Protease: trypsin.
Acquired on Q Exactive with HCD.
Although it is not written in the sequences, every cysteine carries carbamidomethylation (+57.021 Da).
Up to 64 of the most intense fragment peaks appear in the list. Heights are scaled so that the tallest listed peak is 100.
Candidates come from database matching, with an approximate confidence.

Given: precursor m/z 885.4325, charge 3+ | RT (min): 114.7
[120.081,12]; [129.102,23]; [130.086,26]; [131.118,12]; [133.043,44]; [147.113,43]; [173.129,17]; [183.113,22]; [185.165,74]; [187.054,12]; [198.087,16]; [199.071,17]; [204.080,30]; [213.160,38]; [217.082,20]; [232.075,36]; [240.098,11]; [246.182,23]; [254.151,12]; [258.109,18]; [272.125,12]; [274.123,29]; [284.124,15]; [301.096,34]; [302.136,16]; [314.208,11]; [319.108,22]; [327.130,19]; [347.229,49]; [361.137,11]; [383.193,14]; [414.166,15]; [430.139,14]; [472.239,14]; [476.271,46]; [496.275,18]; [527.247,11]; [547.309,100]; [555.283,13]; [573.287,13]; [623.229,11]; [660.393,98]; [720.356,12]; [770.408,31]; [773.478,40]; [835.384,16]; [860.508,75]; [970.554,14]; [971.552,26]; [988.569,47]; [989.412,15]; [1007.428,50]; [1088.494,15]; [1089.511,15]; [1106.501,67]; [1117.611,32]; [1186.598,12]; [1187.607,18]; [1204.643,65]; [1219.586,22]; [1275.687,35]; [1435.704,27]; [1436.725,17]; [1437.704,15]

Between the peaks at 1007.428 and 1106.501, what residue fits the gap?
The distance between the peaks is 99.073, which fits the residue mass of valine (V), 99.068.

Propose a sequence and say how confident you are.
VIGSDTFDN(deam)GVICASEQSIIAETVK (95%)

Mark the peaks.
147.113 y1+, 246.182 y2+, 347.229 y3+, 476.271 y4+, 547.309 y5+, 660.393 y6+, 773.478 y7+, 860.508 y8+, 988.569 y9+, 1117.611 y10+, 1204.643 y11+, 1275.687 y12+, 1435.704 y13+, 213.160 b2+, 472.239 b5+, 573.287 b6+, 720.356 b7+, 835.384 b8+, 1007.428 b10+, 1106.501 b11+, 1219.586 b12+, 129.102 y1-H2O+, 130.086 y1-NH3+, 970.554 y9-H2O+, 1187.607 y11-NH3+, 555.283 b6-H2O+, 1088.494 b11-H2O+, 185.165 a2+, 199.071 internal DT-H2O, 204.080 internal CA-CO, 217.082 internal DT, 232.075 internal CA, 240.098 internal EQ-H2O, 258.109 internal EQ, 272.125 internal N(deam)GV, 274.123 internal IC, 284.124 internal AET-H2O, 301.096 internal CAS-H2O, 302.136 internal AET, 314.208 internal SII, 319.108 internal CAS, 361.137 internal GSDT, 120.081 immonium F, 133.043 immonium C(cam)

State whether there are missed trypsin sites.
The peptide contains none.

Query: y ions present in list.
y1, y2, y3, y4, y5, y6, y7, y8, y9, y10, y11, y12 and y13.

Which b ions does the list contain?
b2, b5, b6, b7, b8, b10, b11 and b12.